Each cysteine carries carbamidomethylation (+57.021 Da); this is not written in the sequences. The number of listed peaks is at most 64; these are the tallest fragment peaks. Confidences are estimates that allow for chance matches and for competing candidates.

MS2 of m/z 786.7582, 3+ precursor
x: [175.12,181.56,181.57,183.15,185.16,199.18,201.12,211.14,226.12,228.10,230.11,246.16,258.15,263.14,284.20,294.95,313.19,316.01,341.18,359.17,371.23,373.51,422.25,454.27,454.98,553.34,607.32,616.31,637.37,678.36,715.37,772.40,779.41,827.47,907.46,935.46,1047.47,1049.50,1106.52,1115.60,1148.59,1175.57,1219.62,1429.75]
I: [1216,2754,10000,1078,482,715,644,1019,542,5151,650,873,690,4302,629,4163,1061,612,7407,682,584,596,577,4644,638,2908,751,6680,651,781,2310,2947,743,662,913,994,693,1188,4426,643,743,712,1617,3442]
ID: [+42.0106]-GQILVFTQPLIGNYGVPSGEAR
Match probability: 85%
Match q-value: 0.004
From protein: Carbamoyl phosphate synthase arginine-specific small chain (CPA1, P07258)
Position in protein: 53-74
Organism: Saccharomyces cerevisiae
Observed mass: 2357.253 Da
Residues whose order the peaks leave open: G1-Q2, F6-T7, P9-L10, P17-E20
Fragment matches:
| m/z | ion |
|---|---|
| 175.12 | y1 |
| 246.16 | y2 |
| 616.31 | y6 |
| 715.37 | y7 |
| 772.40 | y8 |
| 935.46 | y9 |
| 1049.50 | y10 |
| 1106.52 | y11 |
| 1219.62 | y12 |
| 1429.75 | y14 |
| 779.41 | y15++ |
| 228.10 | b2 |
| 341.18 | b3 |
| 454.27 | b4 |
| 553.34 | b5 |
| 313.19 | a3 |
| 183.15 | internal PL-CO |
| 211.14 | internal PL |
| 226.12 | internal QP |
| 230.11 | internal TQ |
| 284.20 | internal LIG |

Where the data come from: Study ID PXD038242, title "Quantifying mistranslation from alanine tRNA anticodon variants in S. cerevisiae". Sample from Saccharomyces cerevisiae. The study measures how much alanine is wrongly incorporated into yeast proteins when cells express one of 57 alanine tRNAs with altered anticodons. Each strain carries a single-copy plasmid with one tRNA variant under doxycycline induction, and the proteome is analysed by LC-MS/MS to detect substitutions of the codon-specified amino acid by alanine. Conditions of this sample: material: cells; medium: medium lacking leucine and uracil. Peptides were generated by digestion with trypsin. Mass spectrometer: Orbitrap Eclipse. Fragmentation method: HCD.